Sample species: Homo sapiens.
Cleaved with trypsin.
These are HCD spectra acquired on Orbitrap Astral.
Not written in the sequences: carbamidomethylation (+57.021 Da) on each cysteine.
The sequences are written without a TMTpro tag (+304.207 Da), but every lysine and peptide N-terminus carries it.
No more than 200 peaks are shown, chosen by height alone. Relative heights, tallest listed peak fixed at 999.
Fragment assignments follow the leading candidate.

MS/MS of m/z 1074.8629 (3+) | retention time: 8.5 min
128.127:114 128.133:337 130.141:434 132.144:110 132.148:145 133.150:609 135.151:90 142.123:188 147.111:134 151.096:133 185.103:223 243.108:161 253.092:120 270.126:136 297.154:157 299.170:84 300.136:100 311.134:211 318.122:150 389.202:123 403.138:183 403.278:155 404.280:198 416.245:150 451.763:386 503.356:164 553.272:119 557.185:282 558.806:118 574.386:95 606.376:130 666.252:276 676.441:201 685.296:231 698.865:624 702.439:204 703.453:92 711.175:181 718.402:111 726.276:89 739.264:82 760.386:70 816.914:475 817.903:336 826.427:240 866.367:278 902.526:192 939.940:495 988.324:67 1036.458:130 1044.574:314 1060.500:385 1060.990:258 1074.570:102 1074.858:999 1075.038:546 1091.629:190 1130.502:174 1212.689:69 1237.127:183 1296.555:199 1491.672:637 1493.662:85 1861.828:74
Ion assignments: 1036.458 y9, 1491.672 y13, 404.280 b1 +V, 503.356 b2 +V, 574.386 b3 +A, 702.439 b4 +Q, 902.526 b6 +EA, 1861.828 y16-NH3, 1212.689 b9-H2O, 1074.858 parent+++, 128.127 tag reporter, 128.133 tag reporter, 130.141 tag reporter, 132.144 tag reporter, 132.148 tag reporter, 133.150 tag reporter, 135.151 tag reporter
Suggested sequence: VVAQEAQSLGGQCVPVVCDSSQESEVR (90%)
PTMs: only the fixed ones; Molecular formula: C126[13C]7H221N37[15N]2O49S2; Calculated mass: 3221.5617 Da; Matched intensity: 32%; Backbone bonds with an ion: 7 of 26; Measured neutral mass: 3221.567 Da; Order not shown by the fragments: E5-A6, Q7-V14, P15-C18, D19-R27